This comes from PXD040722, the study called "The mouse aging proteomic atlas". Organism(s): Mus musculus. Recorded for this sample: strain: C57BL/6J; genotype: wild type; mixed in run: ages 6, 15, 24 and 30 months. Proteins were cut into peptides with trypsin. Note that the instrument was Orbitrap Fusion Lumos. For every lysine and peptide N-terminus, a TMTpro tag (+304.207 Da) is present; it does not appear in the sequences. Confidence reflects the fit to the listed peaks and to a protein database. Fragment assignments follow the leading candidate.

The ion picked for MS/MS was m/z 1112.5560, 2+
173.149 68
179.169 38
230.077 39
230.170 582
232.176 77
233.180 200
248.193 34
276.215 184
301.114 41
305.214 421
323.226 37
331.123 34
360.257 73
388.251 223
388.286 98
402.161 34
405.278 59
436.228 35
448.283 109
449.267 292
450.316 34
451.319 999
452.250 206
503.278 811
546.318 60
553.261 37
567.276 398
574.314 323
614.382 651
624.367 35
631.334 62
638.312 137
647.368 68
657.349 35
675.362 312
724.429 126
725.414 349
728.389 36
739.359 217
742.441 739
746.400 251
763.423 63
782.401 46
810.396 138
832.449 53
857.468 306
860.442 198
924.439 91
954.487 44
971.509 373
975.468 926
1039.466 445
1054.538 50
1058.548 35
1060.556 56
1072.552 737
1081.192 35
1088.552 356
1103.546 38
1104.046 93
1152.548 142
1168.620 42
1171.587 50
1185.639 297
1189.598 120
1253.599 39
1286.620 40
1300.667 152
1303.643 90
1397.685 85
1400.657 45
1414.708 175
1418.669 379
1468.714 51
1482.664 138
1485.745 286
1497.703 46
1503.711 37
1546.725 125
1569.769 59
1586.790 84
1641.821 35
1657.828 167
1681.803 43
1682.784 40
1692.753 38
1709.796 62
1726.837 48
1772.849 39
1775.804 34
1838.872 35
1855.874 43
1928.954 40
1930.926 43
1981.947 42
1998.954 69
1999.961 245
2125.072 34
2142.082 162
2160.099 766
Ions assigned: 230.077 -> int ND | 301.114 -> int AND | 305.214 -> tag ion | 331.123 -> int TND | 402.161 -> int TAND | 451.319 -> y1 | 452.250 -> b1 | 503.278 -> b2-CH4SO | 567.276 -> b2 | 574.314 -> b3-CH4SO | 614.382 -> y2 | 638.312 -> b3 | 675.362 -> b4-CH4SO | 724.429 -> y3-H2O | 725.414 -> y3-NH3 | 739.359 -> b4 | 742.441 -> y3 | 746.400 -> b5-CH4SO | 782.401 -> a5 | 810.396 -> b5 | 857.468 -> y4 | 860.442 -> b6-CH4SO | 924.439 -> b6 | 954.487 -> y5-NH3 | 971.509 -> y5 | 975.468 -> b7-CH4SO | 1039.466 -> b7 | 1054.538 -> y6-H2O | 1072.552 -> y6 | 1088.552 -> b8-CH4SO | 1103.546 -> p-H2O^2 | 1104.046 -> p-NH3^2 | 1152.548 -> b8 | 1168.620 -> y7-NH3 | 1185.639 -> y7 | 1189.598 -> b9-CH4SO | 1253.599 -> b9 | 1300.667 -> y8 | 1303.643 -> b10-CH4SO | 1397.685 -> y9-NH3 | 1414.708 -> y9 | 1418.669 -> b11-CH4SO | 1468.714 -> y10-NH3 | 1482.664 -> b11 | 1485.745 -> y10 | 1546.725 -> b12-CH4SO | 1569.769 -> y11-NH3 | 1586.790 -> y11 | 1657.828 -> y12 | 1709.796 -> b13-CH4SO | 1772.849 -> y13
Matches:
- M[+15.9949]DATANDITNDQYK | firm
Modifications: oxidation on M1; Calculated monoisotopic mass: 2223.0975 Da; Error: -0.0 ppm; Share of listed intensity explained: 73%; Bonds covered: 13 of 13; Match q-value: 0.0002; From protein: Protein disulfide-isomerase A4 (Pdia4, P08003); Protein positions: 576-589; Order taken from the database: none